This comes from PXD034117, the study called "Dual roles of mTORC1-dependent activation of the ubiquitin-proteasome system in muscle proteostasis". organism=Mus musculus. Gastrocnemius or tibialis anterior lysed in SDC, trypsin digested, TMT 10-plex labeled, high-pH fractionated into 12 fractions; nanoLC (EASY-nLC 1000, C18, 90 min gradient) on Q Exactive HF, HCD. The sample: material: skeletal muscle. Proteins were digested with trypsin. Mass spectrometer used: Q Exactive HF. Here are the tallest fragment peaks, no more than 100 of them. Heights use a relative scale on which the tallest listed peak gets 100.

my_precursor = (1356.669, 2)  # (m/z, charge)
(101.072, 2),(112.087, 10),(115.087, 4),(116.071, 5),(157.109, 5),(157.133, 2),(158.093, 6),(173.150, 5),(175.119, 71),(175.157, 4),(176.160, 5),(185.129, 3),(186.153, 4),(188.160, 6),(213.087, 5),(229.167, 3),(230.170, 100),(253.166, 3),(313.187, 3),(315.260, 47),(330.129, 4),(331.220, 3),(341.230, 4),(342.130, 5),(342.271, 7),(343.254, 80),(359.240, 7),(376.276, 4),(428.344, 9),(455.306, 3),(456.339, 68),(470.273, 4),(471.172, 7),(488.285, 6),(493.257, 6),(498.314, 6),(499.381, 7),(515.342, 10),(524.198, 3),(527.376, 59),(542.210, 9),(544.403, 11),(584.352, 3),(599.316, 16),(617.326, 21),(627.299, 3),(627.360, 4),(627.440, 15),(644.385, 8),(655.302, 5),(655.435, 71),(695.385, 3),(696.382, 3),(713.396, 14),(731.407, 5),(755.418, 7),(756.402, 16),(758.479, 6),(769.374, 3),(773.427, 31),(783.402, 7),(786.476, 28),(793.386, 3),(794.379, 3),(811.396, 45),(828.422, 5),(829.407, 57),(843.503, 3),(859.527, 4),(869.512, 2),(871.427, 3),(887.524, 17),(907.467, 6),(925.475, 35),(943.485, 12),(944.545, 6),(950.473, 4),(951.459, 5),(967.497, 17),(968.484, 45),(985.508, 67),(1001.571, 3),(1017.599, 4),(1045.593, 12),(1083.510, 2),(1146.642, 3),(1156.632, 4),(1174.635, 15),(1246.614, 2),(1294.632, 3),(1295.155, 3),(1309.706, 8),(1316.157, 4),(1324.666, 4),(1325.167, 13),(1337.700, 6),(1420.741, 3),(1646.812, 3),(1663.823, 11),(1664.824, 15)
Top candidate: (tmt)-ILAQMTGTEYM(ox)QDPDEEALRR
Reliability: 0.99
PTMs: a TMT 6/10/11-plex tag on the N-terminus and oxidation on M11 | Elemental formula: C111[13C]4H187N30[15N]O40S2 | Bonds covered: 16 of 20 | Organism: Mus musculus | Order not shown by the fragments: M11-D13, P14-D15, A18-L19
Annotated peaks:
101.07 Q immonium
112.09 R-NH3 immonium
157.11 y1-H2O
157.13 int. LA-CO
158.09 y1-NH3
175.12 y1
185.13 int. LA
213.09 int. DP
230.17 intact tag
313.19 int. LAQ
315.26 a1
330.13 int. EEA
331.22 y2
341.23 int. ALR
342.13 int. PDE
343.25 b1
428.34 a2
456.34 b2
470.27 int. EALR
471.17 int. PDEE
498.31 y4-NH3
499.38 a3
515.34 y4
527.38 b3
542.21 int. PDEEA
627.36 y5-NH3
627.44 a4
644.39 y5
655.44 b4
755.42 y6-H2O
756.40 y6-NH3
758.48 a5
773.43 y6
786.48 b5
859.53 a6
869.51 b6-H2O
871.43 y7-NH3
887.52 b6
944.55 b7
967.50 y8-H2O
968.48 y8-NH3
985.51 y8
1017.60 a8
1045.59 b8
1083.51 y9-NH3
1146.64 a9
1156.63 b9-H2O
1174.64 b9
1309.71 a10
1324.67 precursor-CH4SO^2+
1337.70 b10
1420.74 b11-CH4SO
1663.82 b13-CH4SO
1664.82 b13-CH4SO iso1